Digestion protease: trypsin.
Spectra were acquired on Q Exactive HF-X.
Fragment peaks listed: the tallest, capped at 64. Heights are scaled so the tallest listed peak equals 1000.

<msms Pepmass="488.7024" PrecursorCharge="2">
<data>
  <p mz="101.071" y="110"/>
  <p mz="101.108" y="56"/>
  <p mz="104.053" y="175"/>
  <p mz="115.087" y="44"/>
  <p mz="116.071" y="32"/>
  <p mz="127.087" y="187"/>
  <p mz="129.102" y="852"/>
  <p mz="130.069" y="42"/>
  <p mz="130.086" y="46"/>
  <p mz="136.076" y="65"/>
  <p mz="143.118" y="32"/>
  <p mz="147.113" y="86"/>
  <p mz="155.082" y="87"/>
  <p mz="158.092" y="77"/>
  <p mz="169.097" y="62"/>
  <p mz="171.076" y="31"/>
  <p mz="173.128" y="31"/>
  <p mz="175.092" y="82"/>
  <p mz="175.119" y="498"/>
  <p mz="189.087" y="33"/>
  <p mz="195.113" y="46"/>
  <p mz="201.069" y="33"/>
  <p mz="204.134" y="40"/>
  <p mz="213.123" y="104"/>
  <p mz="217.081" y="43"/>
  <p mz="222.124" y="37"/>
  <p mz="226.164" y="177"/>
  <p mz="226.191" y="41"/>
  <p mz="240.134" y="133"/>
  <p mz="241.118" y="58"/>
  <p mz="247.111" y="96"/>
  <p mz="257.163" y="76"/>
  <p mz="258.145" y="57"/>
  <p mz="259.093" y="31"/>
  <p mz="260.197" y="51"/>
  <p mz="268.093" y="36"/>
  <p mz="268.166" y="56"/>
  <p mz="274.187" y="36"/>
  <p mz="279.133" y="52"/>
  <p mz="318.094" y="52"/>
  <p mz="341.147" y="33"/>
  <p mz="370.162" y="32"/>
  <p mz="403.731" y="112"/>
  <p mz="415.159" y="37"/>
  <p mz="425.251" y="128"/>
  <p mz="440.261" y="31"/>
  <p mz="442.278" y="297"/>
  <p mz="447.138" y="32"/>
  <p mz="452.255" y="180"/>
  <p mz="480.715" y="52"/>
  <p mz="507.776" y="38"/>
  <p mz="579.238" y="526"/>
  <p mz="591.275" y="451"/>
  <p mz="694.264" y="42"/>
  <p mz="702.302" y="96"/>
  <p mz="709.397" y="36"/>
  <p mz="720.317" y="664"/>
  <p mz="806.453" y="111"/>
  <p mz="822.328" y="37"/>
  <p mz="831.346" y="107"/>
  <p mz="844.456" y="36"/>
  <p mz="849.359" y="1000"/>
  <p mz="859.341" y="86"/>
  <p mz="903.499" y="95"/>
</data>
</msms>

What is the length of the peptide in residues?
Number of residues: 9.

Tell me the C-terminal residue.
R, that is, arginine.

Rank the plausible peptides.
GPQDPSAC[Methylthio]R, confident

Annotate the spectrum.
579.238 is y5+; 175.119 is y1+; 127.087 is a2+; 101.071 is imm. Q; 155.082 is b2+; 158.092 is y1-NH3+; 694.264 is y6+; 822.328 is y7+

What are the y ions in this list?
y1, y5, y6 and y7.

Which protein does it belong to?
Pseudouridylate synthase 1 homolog (PUS1, Q9Y606), residues 253 to 261.

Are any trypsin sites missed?
No missed cleavages.